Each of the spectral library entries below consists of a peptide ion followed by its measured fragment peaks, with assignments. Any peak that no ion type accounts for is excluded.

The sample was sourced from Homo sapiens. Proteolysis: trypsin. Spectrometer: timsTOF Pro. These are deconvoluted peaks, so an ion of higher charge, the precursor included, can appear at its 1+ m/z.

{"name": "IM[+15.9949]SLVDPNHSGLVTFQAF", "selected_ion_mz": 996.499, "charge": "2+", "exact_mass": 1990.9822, "ions": [[261.127, 15.4, "b2"], [347.171, 31.1, "y3-H2O"], [348.162, 19.9, "b3"], [365.179, 9.0, "y3"], [443.233, 13.4, "b4-H2O"], [461.244, 47.2, "b4"], [512.248, 26.4, "y4"], [542.303, 12.1, "b5-H2O"], [560.311, 35.3, "b5"], [613.298, 11.0, "y5"], [675.339, 50.0, "b6"], [805.906, 11.9, "b15-NH3 2+"], [822.924, 12.3, "y15 2+"], [1106.573, 8.4, "y10"], [1280.632, 34.6, "b12"], [1317.656, 11.1, "y12"], [1362.668, 17.7, "b13-NH3"], [1379.701, 23.0, "b13"], [1462.737, 31.4, "b14-H2O"], [1755.883, 39.1, "b16"], [1826.921, 51.5, "b17"], [1991.989, 100.0, "p"]]}
P(correct): 99%